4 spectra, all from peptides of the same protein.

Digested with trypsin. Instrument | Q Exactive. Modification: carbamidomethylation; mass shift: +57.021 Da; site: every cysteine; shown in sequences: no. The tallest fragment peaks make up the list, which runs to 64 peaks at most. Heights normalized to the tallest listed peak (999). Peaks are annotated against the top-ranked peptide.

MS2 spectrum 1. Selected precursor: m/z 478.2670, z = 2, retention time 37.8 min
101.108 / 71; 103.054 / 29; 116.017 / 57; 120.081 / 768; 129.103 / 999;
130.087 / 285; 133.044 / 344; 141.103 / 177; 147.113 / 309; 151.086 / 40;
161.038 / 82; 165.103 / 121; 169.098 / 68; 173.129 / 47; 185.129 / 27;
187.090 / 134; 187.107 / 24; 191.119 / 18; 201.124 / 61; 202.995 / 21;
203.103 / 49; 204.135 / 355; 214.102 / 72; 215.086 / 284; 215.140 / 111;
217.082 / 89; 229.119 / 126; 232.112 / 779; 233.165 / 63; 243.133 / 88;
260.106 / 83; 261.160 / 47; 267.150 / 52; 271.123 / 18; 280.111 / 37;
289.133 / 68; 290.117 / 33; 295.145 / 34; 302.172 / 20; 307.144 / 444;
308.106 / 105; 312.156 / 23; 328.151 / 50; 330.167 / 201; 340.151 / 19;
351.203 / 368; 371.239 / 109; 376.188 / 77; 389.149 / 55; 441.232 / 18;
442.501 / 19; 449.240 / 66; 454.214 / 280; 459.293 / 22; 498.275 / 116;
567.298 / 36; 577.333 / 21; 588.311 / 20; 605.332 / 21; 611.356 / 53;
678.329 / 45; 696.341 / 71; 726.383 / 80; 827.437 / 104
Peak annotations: y1 +K 147.113; y2 +G 204.135; y3 +F 351.203; y4 +F 498.275; y5 +L 611.356; y6 +D 726.383; y7 +T 827.437; b5 605.332; y1-H2O 129.103; y1-NH3 130.087; y2-NH3 187.107; b3-NH3 328.151; b4-NH3 441.232; b5-NH3 588.311; a1 101.108; a5 577.333; TDL-H2O internal 312.156; TDL internal 330.167; DLF internal 376.188; imm. F 120.081
Proposed sequence: KTDLFFGK, confident, 99%

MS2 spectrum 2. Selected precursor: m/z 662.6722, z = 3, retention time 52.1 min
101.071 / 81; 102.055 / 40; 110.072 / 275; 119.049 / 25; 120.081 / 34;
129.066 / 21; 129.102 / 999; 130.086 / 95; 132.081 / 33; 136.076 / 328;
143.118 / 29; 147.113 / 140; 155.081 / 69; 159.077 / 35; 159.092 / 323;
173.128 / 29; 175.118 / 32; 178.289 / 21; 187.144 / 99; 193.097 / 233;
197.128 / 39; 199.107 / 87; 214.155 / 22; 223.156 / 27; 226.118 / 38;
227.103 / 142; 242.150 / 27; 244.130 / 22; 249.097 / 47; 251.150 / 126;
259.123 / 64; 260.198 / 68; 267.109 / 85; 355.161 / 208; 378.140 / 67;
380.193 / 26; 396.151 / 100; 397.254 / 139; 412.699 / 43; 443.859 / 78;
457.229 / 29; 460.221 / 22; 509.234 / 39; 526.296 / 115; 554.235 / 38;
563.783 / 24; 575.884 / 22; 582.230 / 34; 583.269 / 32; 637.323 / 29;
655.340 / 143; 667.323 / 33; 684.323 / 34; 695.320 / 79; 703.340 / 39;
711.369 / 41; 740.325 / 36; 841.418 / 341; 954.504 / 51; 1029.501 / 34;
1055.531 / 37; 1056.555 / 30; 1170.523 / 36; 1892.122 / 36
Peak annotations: y1 +K 147.113; y2 +L 260.198; y3 +H 397.254; y4 +E 526.296; y5 +E 655.340; y6 +W 841.418; y7 +L 954.504; b6 703.340; y1-H2O 129.102; y1-NH3 130.086; y5-H2O 637.323; y6-NH3 2+ 412.699; a2 193.097; PE-CO internal 199.107; QL-CO internal 214.155; HL-CO internal 223.156; PE internal 227.103; QL internal 242.150; EH-H2O internal 249.097; HL internal 251.150; EH internal 267.109; PEQ internal 355.161; EEH-H2O internal 378.140; EHL internal 380.193; EEH internal 396.151; EEHL internal 509.234; WEEH internal 582.230; PEQLD internal 583.269; PEQLDT internal 684.323; imm. Q 101.071; imm. E 102.055; imm. H 110.072; imm. Y 136.076; imm. W 159.092
Proposed sequence: GYKPEQLDTLWEEHLK, confident, 99%

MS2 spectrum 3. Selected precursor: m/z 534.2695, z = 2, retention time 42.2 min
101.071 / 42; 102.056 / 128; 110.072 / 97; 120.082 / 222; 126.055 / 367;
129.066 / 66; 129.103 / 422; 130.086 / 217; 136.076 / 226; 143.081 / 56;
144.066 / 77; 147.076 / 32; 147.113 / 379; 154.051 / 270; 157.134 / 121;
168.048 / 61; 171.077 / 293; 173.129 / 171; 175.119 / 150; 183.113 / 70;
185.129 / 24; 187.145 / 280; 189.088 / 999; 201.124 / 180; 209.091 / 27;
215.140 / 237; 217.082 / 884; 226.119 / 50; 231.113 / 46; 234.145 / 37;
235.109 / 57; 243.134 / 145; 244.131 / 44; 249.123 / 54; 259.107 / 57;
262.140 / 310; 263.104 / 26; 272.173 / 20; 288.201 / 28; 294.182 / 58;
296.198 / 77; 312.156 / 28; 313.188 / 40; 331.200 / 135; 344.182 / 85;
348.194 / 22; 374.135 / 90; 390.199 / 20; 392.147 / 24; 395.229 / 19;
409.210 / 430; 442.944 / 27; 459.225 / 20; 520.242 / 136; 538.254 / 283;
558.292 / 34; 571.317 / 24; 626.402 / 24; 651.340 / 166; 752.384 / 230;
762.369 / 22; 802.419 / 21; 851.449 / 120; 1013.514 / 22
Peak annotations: y1 +K 147.113; y2 +D 262.140; y3 +F 409.210; y4 +E 538.254; y5 +I 651.340; y6 +T 752.384; y7 +V 851.449; b2 +SE 217.082; y1-H2O 129.103; y1-NH3 130.086; y2-H2O 244.131; y4-H2O 520.242; a2 189.088; VT-CO internal 173.129; VT-H2O internal 183.113; TI-CO internal 187.145; VT internal 201.124; TI internal 215.140; FD-CO internal 235.109; IE internal 243.134; FD internal 263.104; TIE internal 344.182; EFD-H2O internal 374.135; EFD internal 392.147; imm. E 102.056; imm. F 120.082
Proposed sequence: SEVTIEFDK, confident, 99%

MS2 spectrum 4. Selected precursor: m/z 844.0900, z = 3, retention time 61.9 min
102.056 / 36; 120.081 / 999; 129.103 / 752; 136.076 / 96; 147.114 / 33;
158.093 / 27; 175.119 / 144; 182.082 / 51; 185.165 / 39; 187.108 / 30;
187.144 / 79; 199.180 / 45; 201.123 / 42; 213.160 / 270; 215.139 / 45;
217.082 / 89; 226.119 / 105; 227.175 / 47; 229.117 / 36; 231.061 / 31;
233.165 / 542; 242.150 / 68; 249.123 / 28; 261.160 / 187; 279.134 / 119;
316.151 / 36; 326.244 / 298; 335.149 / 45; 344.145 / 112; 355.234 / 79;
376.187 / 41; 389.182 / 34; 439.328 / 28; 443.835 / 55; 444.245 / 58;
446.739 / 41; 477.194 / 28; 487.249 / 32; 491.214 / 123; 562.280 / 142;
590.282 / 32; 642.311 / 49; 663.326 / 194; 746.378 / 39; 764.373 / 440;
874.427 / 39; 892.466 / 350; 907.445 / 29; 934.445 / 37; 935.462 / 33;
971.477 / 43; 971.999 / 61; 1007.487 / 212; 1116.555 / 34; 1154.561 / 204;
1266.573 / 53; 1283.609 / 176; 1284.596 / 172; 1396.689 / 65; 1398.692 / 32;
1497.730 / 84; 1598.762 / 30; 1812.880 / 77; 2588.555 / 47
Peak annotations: y1 +R 175.119; y2 +C 335.149; y4 +NL 562.280; y5 +T 663.326; y6 +T 764.373; y7 +K 892.466; y7 2+ 446.739; y8 +D 1007.487; y9 +F 1154.561; y10 +E 1283.609; y10 2+ 642.311; y11 +I 1396.689; y12 +T 1497.730; y15 +SEV 1812.880; b2 +FL 261.160; b3 +D 376.187; b4 +D 491.214; b5 +V 590.282; b8 +KSE 934.445; y1-NH3 158.093; y10-NH3 1266.573; b10-H2O 1116.555; a2 233.165; TI-CO internal 187.144; VT internal 201.123; TI internal 215.139; SE internal 217.082; LD internal 229.117; DD internal 231.061; SEV internal 316.151; LDD internal 344.145; VKSE internal 444.245; imm. E 102.056; imm. F 120.081
Proposed sequence: FLDDVKSEVTIEFDKTTNLCR, confident, 99%

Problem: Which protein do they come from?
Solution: Lipoprotein (TPHV1_20210, A0A0B7GT70, Treponema phagedenis).

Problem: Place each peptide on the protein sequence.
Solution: KTDLFFGK (52-59), FLDDVKSEVTIEFDKTTNLCR (74-94), SEVTIEFDK (80-88), GYKPEQLDTLWEEHLK (155-170).

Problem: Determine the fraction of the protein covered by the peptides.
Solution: 45 of 242 residues; coverage 19%.